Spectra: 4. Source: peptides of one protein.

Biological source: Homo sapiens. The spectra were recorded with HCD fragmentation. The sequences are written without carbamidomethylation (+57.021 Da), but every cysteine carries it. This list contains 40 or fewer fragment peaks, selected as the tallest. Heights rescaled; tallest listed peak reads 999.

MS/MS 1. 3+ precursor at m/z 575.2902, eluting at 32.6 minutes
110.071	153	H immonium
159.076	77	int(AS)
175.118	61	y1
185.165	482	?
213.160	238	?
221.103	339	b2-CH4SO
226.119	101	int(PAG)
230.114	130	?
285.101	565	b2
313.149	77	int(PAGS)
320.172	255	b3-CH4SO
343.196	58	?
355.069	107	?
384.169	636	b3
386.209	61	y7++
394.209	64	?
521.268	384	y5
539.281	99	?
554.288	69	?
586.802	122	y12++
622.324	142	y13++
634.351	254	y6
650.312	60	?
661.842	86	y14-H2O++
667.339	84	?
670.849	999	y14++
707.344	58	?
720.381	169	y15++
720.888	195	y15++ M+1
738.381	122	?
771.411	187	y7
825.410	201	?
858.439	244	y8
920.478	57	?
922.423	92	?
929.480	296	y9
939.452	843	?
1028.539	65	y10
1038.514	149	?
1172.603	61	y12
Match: M(+15.99)HVPAGSVASHLGTTSR [secure, 99%]

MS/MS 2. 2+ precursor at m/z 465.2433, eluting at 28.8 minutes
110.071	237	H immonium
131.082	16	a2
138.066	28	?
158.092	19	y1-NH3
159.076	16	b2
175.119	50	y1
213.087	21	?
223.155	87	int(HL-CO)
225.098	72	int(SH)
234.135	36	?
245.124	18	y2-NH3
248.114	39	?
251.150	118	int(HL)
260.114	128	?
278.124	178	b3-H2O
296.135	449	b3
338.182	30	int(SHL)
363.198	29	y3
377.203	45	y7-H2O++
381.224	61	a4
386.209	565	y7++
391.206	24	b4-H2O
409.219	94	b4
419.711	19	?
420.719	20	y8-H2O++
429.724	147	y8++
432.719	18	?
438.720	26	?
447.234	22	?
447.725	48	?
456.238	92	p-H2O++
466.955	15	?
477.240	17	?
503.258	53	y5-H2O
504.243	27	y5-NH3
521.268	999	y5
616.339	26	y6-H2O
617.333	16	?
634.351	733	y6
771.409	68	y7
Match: ASHLGTTSR [secure, 99%]

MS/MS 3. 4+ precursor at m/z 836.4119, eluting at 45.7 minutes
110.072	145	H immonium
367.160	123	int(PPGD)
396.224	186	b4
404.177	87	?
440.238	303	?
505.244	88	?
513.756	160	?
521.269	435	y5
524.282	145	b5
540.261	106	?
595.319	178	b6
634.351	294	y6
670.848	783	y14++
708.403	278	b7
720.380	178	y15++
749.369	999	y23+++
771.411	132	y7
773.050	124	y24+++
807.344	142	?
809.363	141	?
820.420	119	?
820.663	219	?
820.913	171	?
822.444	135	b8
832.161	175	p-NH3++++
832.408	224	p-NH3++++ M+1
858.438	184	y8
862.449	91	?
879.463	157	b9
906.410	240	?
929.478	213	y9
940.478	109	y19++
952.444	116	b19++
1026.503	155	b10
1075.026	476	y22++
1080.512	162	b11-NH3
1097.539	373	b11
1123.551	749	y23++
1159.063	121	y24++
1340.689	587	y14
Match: PGLQQALNGM(+15.99)APPGDTAMHVPAGSVASHLGTTSR [secure, 99%]

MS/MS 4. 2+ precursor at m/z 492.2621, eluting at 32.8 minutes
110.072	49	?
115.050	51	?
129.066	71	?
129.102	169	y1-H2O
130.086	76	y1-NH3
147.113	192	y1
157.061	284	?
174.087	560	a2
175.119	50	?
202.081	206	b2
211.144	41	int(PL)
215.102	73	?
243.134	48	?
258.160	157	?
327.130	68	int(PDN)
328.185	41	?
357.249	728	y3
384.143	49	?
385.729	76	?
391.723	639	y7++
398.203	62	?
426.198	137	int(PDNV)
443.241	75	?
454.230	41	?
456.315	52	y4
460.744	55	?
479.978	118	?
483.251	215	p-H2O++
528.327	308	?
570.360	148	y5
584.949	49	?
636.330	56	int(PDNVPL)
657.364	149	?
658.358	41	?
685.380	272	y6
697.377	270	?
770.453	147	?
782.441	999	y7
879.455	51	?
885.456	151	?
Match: NSPDNVPLK [secure, 99%]

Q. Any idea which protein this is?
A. Tumor necrosis factor ligand superfamily member 8 (TNFSF8, P32971).

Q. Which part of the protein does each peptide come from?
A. PGLQQALNGMAPPGDTAMHVPAGSVASHLGTTSR (3-36), MHVPAGSVASHLGTTSR (20-36), ASHLGTTSR (28-36), NSPDNVPLK (70-78).

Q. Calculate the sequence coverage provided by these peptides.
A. 43 out of 234 residues (18%).